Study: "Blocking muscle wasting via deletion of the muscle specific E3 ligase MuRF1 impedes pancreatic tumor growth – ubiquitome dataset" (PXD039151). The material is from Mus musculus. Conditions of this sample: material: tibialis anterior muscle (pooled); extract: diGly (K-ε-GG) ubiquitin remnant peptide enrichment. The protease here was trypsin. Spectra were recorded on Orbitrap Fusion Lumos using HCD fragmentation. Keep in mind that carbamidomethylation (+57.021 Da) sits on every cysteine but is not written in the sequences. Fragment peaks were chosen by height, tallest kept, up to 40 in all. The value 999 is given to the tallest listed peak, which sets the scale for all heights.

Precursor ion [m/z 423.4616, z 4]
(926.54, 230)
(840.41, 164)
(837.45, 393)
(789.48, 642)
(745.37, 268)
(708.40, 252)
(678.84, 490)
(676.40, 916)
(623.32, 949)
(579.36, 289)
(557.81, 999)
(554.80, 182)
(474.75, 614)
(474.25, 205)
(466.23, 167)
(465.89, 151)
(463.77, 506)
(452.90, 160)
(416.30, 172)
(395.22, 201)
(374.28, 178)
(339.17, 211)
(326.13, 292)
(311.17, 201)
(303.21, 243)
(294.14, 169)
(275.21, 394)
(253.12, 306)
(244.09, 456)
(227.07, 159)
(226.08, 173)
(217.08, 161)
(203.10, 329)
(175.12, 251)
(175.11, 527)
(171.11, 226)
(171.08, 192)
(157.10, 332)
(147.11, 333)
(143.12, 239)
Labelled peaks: y1 147.11 | y2 275.21 | y3 374.28 | y6 676.40 | y7 789.48 | y8 926.54 | y8²⁺ 463.77 | y10²⁺ 557.81 | y11²⁺ 623.32 | b2 203.10 | y12-NH3²⁺ 678.84 | a2 175.11 | internal-TD 217.08 | internal-DQ 244.09 | internal-GMH 326.13
Interpretation: TTDQMGMHISSQVKK (99%)
Modified residues: none | Monoisotopic mass: 1689.8178 Da | Precursor error: -0.3 ppm | Backbone bonds with an ion: 9 of 14 | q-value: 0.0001 | From protein: Titin (Ttn, A2ASS6) | Location: 780-794